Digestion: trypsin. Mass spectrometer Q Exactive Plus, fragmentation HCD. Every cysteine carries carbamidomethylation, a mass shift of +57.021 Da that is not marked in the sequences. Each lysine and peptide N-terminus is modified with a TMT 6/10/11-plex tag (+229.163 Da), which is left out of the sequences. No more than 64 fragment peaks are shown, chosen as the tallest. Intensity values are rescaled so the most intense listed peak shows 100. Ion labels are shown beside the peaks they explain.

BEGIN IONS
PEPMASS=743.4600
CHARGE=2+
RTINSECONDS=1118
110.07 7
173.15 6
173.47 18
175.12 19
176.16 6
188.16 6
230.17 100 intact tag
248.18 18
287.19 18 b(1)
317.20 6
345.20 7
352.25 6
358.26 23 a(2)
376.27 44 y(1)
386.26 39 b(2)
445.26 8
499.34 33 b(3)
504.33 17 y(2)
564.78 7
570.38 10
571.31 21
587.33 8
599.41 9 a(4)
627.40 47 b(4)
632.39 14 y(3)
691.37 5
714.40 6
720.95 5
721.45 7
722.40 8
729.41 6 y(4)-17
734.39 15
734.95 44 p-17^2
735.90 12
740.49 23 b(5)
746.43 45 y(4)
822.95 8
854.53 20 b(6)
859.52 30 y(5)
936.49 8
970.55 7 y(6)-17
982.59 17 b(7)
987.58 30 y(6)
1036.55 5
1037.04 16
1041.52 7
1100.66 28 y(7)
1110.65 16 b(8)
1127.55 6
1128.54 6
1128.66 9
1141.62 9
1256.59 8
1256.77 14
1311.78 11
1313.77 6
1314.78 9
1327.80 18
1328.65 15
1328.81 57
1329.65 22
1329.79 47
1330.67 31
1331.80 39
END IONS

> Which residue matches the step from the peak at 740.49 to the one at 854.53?
The observed gap, 114.04, agrees with the residue mass of asparagine (N), 114.04.

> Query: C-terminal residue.
K, that is, lysine.

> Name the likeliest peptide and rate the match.
#1 GVLQLNQQK: very high, 99%

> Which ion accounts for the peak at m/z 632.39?
m/z 632.39 corresponds to y(3), i.e. the last 3 residues (QQK), charge 1+.

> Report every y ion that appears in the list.
y1, y2, y3, y4, y5, y6 and y7.

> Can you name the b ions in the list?
b1, b2, b3, b4, b5, b6, b7 and b8.